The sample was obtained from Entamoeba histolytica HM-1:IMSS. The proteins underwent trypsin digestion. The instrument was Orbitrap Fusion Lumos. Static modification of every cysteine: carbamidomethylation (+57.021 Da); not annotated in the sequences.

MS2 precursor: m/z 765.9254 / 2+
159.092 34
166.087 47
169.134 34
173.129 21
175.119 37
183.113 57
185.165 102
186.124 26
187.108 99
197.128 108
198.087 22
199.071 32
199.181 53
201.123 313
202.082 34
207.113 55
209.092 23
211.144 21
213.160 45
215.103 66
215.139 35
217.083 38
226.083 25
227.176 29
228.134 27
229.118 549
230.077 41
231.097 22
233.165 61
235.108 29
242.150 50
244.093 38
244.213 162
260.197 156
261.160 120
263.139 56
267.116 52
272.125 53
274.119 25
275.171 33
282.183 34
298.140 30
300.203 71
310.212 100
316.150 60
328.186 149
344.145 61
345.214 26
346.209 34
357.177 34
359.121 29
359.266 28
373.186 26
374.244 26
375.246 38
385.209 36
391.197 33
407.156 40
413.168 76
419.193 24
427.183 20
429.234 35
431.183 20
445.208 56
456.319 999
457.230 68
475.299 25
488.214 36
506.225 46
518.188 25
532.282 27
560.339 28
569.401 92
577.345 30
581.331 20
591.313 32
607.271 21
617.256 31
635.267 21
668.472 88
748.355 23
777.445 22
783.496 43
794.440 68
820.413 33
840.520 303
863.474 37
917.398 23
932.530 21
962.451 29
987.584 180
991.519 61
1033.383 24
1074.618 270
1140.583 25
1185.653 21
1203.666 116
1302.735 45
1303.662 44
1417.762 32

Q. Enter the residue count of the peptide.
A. Number of residues: 14.

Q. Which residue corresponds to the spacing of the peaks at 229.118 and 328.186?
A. Gap 99.068: valine (V), residue mass 99.068.

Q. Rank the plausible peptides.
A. IDVESFGDVIPVLK 0.99

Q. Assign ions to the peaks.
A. 169.134 int. PV-CO, 185.165 int. VI-CO, 187.108 int. DV-CO, 197.128 int. PV, 199.071 int. ES-H2O, 201.123 a2, 207.113 int. SF-CO, 211.144 int. IP, 213.160 int. VI, 215.103 int. DV, 217.083 int. ES, 229.118 b2, 235.108 int. SF, 260.197 y2, 272.125 int. GDV, 298.140 int. VES-H2O, 310.212 int. VIP, 316.150 int. VES, 328.186 b3, 344.145 int. DVE, 359.266 y3, 385.209 int. GDVI, 407.156 int. SFGD, 419.193 int. FGDV, 429.234 a4, 456.319 y4, 457.230 b4, 569.401 y5, 668.472 y6, 748.355 b7, 783.496 y7, 840.520 y8, 962.451 b9, 987.584 y9, 1074.618 y10, 1185.653 y11-H2O, 1203.666 y11, 1302.735 y12, 1417.762 y13

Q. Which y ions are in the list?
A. y2, y3, y4, y5, y6, y7, y8, y9, y10, y11, y12 and y13.

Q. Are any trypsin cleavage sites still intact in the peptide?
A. Count: 0.

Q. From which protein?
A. 4Fe-4S ferredoxin-type domain-containing protein (EHI_194430, C4LZV6), residues 67 to 80.